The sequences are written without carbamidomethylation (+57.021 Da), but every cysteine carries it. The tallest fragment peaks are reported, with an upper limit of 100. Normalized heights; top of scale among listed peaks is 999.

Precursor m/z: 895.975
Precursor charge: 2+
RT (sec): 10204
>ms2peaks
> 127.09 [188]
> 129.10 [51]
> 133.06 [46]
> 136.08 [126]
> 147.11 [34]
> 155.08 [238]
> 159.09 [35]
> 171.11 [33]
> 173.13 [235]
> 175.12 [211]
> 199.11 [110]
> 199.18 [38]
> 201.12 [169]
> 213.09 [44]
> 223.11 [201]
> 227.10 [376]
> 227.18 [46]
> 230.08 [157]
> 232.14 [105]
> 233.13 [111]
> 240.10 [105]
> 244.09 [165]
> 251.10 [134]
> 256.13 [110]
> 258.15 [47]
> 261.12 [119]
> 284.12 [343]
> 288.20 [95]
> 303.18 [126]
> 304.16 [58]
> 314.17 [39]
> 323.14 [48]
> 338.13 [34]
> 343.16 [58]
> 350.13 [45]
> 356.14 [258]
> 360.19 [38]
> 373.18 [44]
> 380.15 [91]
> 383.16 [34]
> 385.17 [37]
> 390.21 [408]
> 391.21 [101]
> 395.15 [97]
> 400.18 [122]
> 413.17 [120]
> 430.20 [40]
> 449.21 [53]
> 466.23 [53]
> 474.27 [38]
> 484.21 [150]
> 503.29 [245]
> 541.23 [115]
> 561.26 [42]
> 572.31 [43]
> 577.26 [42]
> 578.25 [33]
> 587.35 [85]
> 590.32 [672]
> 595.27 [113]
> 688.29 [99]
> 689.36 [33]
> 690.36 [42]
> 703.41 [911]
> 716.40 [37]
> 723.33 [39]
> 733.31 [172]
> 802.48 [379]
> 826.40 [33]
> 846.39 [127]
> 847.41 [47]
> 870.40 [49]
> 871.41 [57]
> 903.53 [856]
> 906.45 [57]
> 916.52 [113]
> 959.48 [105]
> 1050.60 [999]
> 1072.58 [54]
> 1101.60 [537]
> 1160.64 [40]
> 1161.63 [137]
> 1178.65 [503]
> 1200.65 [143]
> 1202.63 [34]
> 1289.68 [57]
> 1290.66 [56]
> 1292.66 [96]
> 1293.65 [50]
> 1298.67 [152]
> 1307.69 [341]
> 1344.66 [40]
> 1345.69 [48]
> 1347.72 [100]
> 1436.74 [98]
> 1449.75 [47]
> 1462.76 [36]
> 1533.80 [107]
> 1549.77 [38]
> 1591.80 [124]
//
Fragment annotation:
- y1+ +R, 175.12
- y2+ +G, 232.14
- y3+ +A, 303.18
- y4+ +S, 390.21
- y5+ +L, 503.29
- y6+ +S, 590.32
- y7+ +L, 703.41
- y8+ +V, 802.48
- y9+ +T, 903.53
- y10+ +F, 1050.60
- y11+ +Q, 1178.65
- y12+ +E, 1307.69
- y13+ +E, 1436.74
- y14+ +P, 1533.80
- b2+ +SL, 201.12
- b3+ +G, 258.15
- y6-H2O+, 572.31
- y11-H2O+, 1160.64
- y11-NH3+, 1161.63
- y12-H2O+, 1289.68
- y12-NH3+, 1290.66
- b5-H2O+, 466.23
- b6-H2O+, 595.27
- b7-H2O+, 723.33
- b8-H2O+, 870.40
- a2+, 173.13
- int. GP-CO, 127.09
- int. GP, 155.08
- int. LG, 171.11
- int. PE-CO, 199.11
- int. PE, 227.10
- int. GPE, 284.12
- int. PEE-H2O, 338.13
- int. PEE, 356.14
- int. GPEE, 413.17
- int. PEEQ, 484.21
Top candidate: SLGPEEQFTVLSLSAGR 90%
Chemical formula: C78H127N21O27
Theoretical neutral mass: 1789.9210 Da
Protein: Major vault protein (MVP, Q14764)
Organism: Homo sapiens
Observed mass: 1789.935 Da
Stretches of unproven order: S1-L2

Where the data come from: The sample material stems from Homo sapiens. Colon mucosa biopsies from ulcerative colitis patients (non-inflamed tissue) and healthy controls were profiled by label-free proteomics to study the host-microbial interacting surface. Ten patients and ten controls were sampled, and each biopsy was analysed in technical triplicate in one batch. Fragmentation method: HCD.